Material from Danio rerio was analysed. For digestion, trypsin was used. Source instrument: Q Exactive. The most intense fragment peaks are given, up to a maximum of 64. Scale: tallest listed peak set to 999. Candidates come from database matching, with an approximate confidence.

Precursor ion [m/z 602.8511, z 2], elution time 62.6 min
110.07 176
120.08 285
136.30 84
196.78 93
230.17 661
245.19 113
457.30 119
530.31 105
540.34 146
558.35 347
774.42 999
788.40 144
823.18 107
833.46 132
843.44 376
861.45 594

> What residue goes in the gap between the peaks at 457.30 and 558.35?
Here the gap is 101.05, a match for threonine (T) with its residue mass of 101.05.

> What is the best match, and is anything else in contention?
[TMT6plex]-GLGTTDSVLI
How sure: firm, 99%
Close rivals: none found

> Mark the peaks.
intact tag = 230.17, y2 = 245.19, b3 = 457.30, b4-H2O = 540.34, b4 = 558.35, b6 = 774.42, a7 = 833.46, b7-H2O = 843.44, b7 = 861.45

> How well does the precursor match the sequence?
Computed m/z 602.8530, giving -3.1 ppm error.

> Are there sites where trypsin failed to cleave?
No missed cleavages.

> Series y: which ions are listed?
y2.